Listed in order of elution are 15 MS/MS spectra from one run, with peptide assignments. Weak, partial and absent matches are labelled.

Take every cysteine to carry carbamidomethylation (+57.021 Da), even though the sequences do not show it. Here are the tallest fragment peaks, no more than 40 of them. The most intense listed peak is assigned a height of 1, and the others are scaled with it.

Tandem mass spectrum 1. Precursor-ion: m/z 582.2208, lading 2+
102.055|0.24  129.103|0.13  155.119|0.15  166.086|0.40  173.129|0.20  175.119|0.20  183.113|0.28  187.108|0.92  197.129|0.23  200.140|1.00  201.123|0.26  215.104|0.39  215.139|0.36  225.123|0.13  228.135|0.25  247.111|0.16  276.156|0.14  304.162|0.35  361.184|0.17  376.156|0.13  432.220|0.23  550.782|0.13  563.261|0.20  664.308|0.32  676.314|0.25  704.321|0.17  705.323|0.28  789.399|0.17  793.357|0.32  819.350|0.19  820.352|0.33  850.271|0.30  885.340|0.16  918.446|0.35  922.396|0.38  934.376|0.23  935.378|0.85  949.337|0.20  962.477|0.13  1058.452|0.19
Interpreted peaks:
m/z 102.055: E immonium
m/z 187.108: a(2)
m/z 215.104: b(2)
m/z 850.271: y(7)
m/z 885.340: b(8)
m/z 949.337: y(8)
Candidate: DVVGM(+15.99)DHDEM
Match confidence: favoured

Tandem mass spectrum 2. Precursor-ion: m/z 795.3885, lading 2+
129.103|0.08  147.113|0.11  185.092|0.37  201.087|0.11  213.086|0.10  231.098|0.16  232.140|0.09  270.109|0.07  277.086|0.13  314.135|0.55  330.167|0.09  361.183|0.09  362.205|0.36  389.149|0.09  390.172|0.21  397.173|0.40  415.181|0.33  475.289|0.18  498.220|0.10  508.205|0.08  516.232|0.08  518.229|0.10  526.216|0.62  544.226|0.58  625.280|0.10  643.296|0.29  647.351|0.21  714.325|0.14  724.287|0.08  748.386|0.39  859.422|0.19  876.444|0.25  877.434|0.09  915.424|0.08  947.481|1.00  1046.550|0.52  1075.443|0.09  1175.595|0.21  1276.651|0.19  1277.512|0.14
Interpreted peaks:
m/z 129.103: y(1)-H2O
m/z 147.113: y(1)
m/z 185.092: b(2)
m/z 213.086: int ET-H2O
m/z 231.098: int ET
m/z 314.135: b(3)
m/z 330.167: int TEV
m/z 362.205: y(3)
m/z 397.173: b(4)-H2O
m/z 415.181: b(4)
m/z 475.289: y(4)
m/z 516.232: a(5)
m/z 526.216: b(5)-H2O
m/z 544.226: b(5)
m/z 625.280: b(6)-H2O
m/z 643.296: b(6)
m/z 714.325: b(7)
m/z 748.386: y(7)
m/z 859.422: y(8)-NH3
m/z 876.444: y(8)
m/z 947.481: y(9)
m/z 1046.550: y(10)
m/z 1175.595: y(11)
m/z 1276.651: y(12)
Candidate: (+26.02)-TGETEVAQTGDISQK
Match confidence: probable
PTMs: an acetaldehyde adduct on the N-terminus
Share of listed intensity explained: 81%
Cleavages seen: 10 of 14
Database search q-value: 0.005

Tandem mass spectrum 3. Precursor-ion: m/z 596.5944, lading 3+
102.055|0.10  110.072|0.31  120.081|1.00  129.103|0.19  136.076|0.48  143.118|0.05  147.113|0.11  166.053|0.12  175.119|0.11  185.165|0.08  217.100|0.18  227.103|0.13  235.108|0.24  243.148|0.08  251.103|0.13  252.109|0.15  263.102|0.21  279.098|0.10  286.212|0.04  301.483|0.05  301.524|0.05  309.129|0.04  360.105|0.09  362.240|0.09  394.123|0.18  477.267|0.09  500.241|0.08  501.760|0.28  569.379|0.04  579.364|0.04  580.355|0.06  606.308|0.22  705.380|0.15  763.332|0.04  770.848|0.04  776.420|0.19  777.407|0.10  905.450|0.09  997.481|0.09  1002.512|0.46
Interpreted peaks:
m/z 102.055: E immonium
m/z 120.081: F immonium
m/z 129.103: y(1)-H2O
m/z 136.076: Y immonium
m/z 147.113: y(1)
m/z 227.103: int EP
m/z 235.108: a(2)
m/z 251.103: int DY-CO
m/z 263.102: b(2)
m/z 279.098: int DY
m/z 360.105: int DDE
m/z 362.240: y(3)
m/z 394.123: int DYD
m/z 477.267: y(4)
m/z 501.760: y(9)^2
m/z 606.308: y(5)
m/z 705.380: y(6)
m/z 776.420: y(7)
m/z 905.450: y(8)
m/z 1002.512: y(9)
Candidate: FDYDDEPEAVEDSKK with an M+1 precursor
Match confidence: secure
PTMs: none
Share of listed intensity explained: 72%
Cleavages seen: 9 of 14
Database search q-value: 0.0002

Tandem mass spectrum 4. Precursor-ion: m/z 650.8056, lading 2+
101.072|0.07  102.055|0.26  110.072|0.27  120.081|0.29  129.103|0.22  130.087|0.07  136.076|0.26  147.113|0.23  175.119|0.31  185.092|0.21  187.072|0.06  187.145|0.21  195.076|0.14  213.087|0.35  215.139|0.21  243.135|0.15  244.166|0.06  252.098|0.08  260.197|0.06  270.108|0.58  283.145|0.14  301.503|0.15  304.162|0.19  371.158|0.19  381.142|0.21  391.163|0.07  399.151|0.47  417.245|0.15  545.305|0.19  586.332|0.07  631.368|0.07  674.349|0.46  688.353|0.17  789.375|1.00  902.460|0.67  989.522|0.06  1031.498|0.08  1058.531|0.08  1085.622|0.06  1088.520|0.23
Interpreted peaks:
m/z 101.072: Q immonium
m/z 102.055: E immonium
m/z 175.119: y(1)
m/z 185.092: a(2)
m/z 187.072: int GE
m/z 195.076: b(2)-H2O
m/z 213.087: b(2)
m/z 215.139: int EL-CO
m/z 243.135: int EL
m/z 252.098: b(3)-H2O
m/z 270.108: b(3)
m/z 304.162: y(2)
m/z 371.158: a(4)
m/z 381.142: b(4)-H2O
m/z 399.151: b(4)
m/z 417.245: y(3)
m/z 545.305: y(4)
m/z 674.349: y(5)
m/z 789.375: y(6)
m/z 902.460: y(7)
m/z 1031.498: y(8)
m/z 1088.520: y(9)
Candidate: (+26.02)-EGGELDEQLER
Match confidence: probable
PTMs: an acetaldehyde adduct on the N-terminus
Share of listed intensity explained: 71%
Cleavages seen: 9 of 10
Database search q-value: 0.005

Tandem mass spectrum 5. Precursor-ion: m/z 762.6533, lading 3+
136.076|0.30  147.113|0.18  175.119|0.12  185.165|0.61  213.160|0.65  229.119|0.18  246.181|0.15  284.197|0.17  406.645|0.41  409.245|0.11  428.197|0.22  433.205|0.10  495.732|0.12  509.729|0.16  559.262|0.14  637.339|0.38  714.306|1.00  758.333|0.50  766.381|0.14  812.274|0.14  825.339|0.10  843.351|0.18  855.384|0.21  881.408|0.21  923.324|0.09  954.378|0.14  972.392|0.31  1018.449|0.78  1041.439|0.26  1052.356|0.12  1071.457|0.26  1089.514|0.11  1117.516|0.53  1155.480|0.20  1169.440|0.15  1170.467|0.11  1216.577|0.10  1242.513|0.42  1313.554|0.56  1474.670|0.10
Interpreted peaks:
m/z 136.076: Y immonium
m/z 175.119: y(1)
m/z 229.119: int VE
m/z 406.645: y(6)^2
m/z 428.197: b(7)^2
m/z 433.205: y(3)
m/z 509.729: b(8)^2
m/z 559.262: b(9)^2
m/z 714.306: y(6)-H3PO4
m/z 758.333: b(6)
m/z 843.351: y(7)-H3PO4
m/z 855.384: b(7)
m/z 972.392: y(8)-H3PO4
m/z 1018.449: b(8)
m/z 1052.356: y(8)-H2O
m/z 1071.457: y(9)-H3PO4
m/z 1117.516: b(9)
m/z 1169.440: y(9)
m/z 1216.577: b(10)
m/z 1474.670: b(12)
Candidate: LREEDDPYVVEEPS(+79.97)DEER
Match confidence: probable
PTMs: phosphorylation on S14
Share of listed intensity explained: 55%
Cleavages seen: 8 of 17
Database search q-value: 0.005

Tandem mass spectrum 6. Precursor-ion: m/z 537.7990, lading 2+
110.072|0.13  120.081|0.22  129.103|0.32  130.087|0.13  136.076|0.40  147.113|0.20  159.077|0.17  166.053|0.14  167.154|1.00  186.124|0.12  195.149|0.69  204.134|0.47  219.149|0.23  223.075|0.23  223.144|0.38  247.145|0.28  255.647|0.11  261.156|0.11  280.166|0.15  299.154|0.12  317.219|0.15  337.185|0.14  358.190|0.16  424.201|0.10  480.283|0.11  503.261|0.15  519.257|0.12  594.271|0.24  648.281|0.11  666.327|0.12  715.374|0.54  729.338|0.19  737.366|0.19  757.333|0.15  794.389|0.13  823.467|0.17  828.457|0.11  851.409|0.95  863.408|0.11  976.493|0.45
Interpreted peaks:
m/z 120.081: F immonium
m/z 219.149: a(2)
m/z 247.145: b(2)
m/z 358.190: y(6)^2
m/z 715.374: y(6)
m/z 828.457: y(7)
Candidate: VFLPESVQR
Match confidence: outside chance

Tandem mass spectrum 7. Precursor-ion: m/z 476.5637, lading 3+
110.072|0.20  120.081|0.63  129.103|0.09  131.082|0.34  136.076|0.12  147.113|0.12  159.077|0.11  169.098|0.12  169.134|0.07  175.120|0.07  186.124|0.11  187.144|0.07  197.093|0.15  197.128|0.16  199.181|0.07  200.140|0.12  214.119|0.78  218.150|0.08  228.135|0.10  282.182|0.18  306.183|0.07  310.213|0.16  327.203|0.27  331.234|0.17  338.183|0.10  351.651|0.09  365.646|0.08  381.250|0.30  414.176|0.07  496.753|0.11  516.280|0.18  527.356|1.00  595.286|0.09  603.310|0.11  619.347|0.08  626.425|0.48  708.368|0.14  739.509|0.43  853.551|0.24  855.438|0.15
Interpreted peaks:
m/z 110.072: H immonium
m/z 120.081: F immonium
m/z 131.082: a(2)
m/z 136.076: Y immonium
m/z 159.077: b(2)
m/z 175.120: y(1)
m/z 338.183: y(2)
m/z 414.176: int FEH
m/z 496.753: y(7)^2
m/z 595.286: y(4)
m/z 708.368: y(5)
m/z 855.438: y(6)
Candidate: SAFEHFIQEYR with an M+1 precursor
Match confidence: probable
PTMs: none
Share of listed intensity explained: 27%
Cleavages seen: 7 of 10
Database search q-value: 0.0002

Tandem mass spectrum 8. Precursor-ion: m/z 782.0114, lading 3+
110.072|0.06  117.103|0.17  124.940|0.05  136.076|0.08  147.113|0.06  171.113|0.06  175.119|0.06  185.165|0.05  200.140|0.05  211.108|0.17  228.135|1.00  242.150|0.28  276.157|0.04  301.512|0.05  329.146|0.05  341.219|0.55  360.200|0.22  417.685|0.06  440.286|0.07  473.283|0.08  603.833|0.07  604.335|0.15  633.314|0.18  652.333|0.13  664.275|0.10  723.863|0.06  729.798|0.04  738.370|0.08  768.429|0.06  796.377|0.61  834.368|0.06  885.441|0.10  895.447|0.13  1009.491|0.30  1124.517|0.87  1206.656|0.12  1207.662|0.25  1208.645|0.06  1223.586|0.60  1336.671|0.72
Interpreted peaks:
m/z 110.072: H immonium
m/z 136.076: Y immonium
m/z 147.113: y(1)
m/z 276.157: y(2)
m/z 633.314: y(5)-H2O
m/z 738.370: y(6)
m/z 885.441: y(7)
Candidate: TSGHWEHYSENMFSFEVEK
Match confidence: uncertain

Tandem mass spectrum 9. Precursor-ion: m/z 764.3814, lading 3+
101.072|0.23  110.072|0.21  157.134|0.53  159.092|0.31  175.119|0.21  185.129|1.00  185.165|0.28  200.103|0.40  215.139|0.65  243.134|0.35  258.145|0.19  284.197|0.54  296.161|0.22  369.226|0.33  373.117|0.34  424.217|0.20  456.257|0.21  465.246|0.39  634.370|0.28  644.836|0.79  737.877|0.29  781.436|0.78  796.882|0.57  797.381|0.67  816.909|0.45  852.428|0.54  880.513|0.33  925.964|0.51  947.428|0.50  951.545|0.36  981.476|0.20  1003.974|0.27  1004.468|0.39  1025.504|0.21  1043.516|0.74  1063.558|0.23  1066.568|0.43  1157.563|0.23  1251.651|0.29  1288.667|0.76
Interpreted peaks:
m/z 101.072: Q immonium
m/z 110.072: H immonium
m/z 157.134: a(2)
m/z 185.129: b(2)
m/z 284.197: b(3)
m/z 796.882: y(13)^2
m/z 797.381: y(13)^2 13C
m/z 947.428: y(16)^2
m/z 1003.974: y(17)^2
m/z 1004.468: y(17)^2 13C
Candidate: ALVLN(+0.98)GEPGHLQFYCLQSDK with an M+1 precursor
Match confidence: uncertain

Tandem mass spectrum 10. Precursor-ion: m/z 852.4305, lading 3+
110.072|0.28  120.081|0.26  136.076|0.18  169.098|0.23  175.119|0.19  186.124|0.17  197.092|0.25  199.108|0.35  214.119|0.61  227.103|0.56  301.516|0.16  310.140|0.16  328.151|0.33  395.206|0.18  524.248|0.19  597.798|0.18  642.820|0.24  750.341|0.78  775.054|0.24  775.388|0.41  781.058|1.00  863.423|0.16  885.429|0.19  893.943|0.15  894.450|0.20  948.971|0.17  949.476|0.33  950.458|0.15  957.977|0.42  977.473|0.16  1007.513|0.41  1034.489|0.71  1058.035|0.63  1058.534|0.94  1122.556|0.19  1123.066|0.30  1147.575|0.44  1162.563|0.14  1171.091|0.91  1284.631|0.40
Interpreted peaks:
m/z 110.072: H immonium
m/z 120.081: F immonium
m/z 136.076: Y immonium
m/z 175.119: y(1)
m/z 186.124: a(2)
m/z 197.092: b(2)-NH3
m/z 199.108: int PE-CO
m/z 214.119: b(2)
m/z 227.103: int PE
m/z 310.140: int PET-H2O
m/z 328.151: int PET
m/z 395.206: y(3)
m/z 524.248: y(4)
m/z 642.820: y(11)^2
m/z 750.341: y(6)
m/z 781.058: y(20)^3
m/z 863.423: y(7)
m/z 885.429: y(15)-NH3^2
m/z 893.943: y(15)^2
m/z 894.450: b(16)-NH3^2
m/z 948.971: y(16)-H2O^2
m/z 949.476: y(16)-NH3^2
m/z 957.977: y(16)^2
m/z 977.473: y(8)
m/z 1007.513: y(17)^2
m/z 1034.489: y(9)
m/z 1058.035: y(18)^2
m/z 1058.534: y(18)^2 13C
m/z 1122.556: y(19)^2
m/z 1123.066: y(19)^2 13C
m/z 1147.575: y(10)
m/z 1162.563: y(20)-NH3^2
m/z 1171.091: y(20)^2
m/z 1284.631: y(11)
Candidate: VNPETVQQQFVHLGNLPEEGYR with an M+1 precursor
Match confidence: secure
PTMs: none
Share of listed intensity explained: 90%
Cleavages seen: 15 of 21
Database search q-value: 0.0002

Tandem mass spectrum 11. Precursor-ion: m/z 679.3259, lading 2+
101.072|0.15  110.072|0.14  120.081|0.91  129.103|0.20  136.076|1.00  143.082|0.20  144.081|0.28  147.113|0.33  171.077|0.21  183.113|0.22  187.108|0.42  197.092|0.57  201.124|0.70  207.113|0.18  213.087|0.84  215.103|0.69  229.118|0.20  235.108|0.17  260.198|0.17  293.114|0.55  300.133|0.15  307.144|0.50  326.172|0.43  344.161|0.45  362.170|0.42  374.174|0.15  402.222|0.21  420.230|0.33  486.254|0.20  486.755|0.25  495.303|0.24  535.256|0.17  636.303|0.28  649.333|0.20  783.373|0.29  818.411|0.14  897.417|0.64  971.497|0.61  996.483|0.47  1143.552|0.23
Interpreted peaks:
m/z 120.081: F immonium
m/z 129.103: y(1)-H2O
m/z 147.113: y(1)
m/z 187.108: a(2)
m/z 197.092: b(2)-H2O
m/z 201.124: int DI-CO
m/z 207.113: int SF-CO
m/z 215.103: b(2)
m/z 229.118: int DI
m/z 235.108: int SF
m/z 307.144: y(2)
m/z 344.161: b(3)-H2O
m/z 362.170: b(3)
m/z 420.230: y(3)
m/z 535.256: y(4)
m/z 636.303: y(5)
m/z 783.373: y(6)
m/z 897.417: y(7)
m/z 996.483: y(8)
m/z 1143.552: y(9)
Candidate: (+26.02)-TSFVNFTDICK
Match confidence: probable
PTMs: an acetaldehyde adduct on the N-terminus
Share of listed intensity explained: 56%
Cleavages seen: 9 of 10
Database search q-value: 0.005

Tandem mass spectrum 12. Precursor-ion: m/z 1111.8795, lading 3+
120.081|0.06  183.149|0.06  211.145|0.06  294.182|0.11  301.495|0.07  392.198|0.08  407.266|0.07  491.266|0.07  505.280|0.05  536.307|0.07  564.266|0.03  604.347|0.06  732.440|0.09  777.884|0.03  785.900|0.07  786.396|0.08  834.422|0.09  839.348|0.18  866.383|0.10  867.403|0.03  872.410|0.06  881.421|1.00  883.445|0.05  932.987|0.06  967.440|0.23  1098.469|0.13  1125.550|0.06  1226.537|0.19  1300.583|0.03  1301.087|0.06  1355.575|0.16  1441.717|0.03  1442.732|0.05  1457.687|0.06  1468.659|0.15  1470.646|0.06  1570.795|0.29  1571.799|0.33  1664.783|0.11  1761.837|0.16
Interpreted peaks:
m/z 120.081: F immonium
m/z 183.149: a(2)
m/z 211.145: b(2)
m/z 294.182: int PPV
m/z 392.198: int PFF
m/z 407.266: int PPVL
m/z 491.266: int PFFV
m/z 505.280: b(4)
m/z 536.307: int PPVLE
m/z 564.266: y(5)
m/z 604.347: b(5)
m/z 732.440: b(6)
m/z 785.900: b(15)^2
m/z 786.396: b(15)^2 13C
m/z 834.422: b(16)^2
m/z 866.383: y(8)
m/z 872.410: y(17)-H2O^2
m/z 881.421: y(17)^2
m/z 967.440: y(9)
m/z 1098.469: y(10)
m/z 1226.537: y(12)
m/z 1300.583: y(26)^2
m/z 1301.087: y(26)^2 13C
m/z 1355.575: y(13)
m/z 1468.659: y(14)
m/z 1570.795: b(15)
m/z 1571.799: b(15) 13C
m/z 1664.783: y(16)
m/z 1761.837: y(17)
Candidate: IPFFVKPPNAEGGSEPPVLEGAMTSSQSNSEK with an M+2 precursor
Match confidence: favoured
Other contenders: IPFFVKPPN(+0.98)AEGGSEPPVLEGAMTSSQSNSEK with an M+1 precursor (outside chance)

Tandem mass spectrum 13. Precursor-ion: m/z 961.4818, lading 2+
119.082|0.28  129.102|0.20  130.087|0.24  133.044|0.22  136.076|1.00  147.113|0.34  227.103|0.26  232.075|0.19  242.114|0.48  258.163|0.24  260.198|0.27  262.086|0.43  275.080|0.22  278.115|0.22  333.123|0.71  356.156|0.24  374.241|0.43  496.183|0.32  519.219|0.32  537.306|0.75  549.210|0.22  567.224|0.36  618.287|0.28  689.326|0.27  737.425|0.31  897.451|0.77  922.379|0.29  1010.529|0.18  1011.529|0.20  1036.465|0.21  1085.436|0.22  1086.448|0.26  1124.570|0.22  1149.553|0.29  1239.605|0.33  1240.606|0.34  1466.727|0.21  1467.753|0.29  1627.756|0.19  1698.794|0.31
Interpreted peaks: none
Candidate: no peptide assigned

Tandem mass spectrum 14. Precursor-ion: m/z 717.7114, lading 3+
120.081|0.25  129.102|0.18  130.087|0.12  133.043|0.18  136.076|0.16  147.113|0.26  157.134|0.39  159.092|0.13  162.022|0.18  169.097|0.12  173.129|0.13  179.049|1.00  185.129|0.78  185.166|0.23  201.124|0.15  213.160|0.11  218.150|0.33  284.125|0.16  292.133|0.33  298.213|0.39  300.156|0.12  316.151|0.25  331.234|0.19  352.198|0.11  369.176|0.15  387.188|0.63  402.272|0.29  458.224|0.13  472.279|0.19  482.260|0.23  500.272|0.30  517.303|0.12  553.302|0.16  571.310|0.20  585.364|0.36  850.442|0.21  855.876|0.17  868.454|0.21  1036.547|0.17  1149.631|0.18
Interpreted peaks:
m/z 133.043: C(cam) immonium
m/z 179.049: y(1)
m/z 284.125: int PDA
m/z 292.133: y(2)
m/z 298.213: int ALI
m/z 300.156: int DAL
m/z 352.198: b(3)
m/z 850.442: b(9)-H2O
m/z 868.454: b(9)
m/z 1036.547: b(11)
m/z 1149.631: b(12)
Candidate: TLHVTTGSAPALINSPDALLC
Match confidence: probable
PTMs: only the fixed ones
Share of listed intensity explained: 31%
Cleavages seen: 6 of 20
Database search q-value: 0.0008

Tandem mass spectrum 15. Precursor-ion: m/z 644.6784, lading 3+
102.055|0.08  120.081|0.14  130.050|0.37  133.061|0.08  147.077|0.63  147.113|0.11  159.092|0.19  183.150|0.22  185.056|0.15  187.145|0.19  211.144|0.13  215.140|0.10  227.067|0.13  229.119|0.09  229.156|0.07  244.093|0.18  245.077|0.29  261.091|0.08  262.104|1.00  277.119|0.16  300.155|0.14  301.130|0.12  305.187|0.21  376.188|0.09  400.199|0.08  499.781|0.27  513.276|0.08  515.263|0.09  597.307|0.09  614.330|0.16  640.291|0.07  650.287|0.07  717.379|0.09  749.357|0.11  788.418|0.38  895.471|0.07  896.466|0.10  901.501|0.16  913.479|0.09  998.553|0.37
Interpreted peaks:
m/z 102.055: a(1)
m/z 120.081: F immonium
m/z 147.113: y(1)
m/z 261.091: b(2)
m/z 376.188: int FEV
m/z 499.781: y(9)^2
m/z 640.291: int PLAEND
m/z 650.287: b(5)
m/z 717.379: y(6)
m/z 749.357: b(6)
m/z 788.418: y(7)
m/z 901.501: y(8)
m/z 998.553: y(9)
Candidate: EMIFEVLAPLAENDVIK with an M+1 precursor
Match confidence: secure
PTMs: none
Share of listed intensity explained: 28%
Cleavages seen: 8 of 16
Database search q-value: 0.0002

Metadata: Sample details: organism: Gallus gallus; fraction: high-pH fraction 7. Proteins were digested with trypsin. Fragmentation was carried out by HCD, with Q Exactive as the instrument.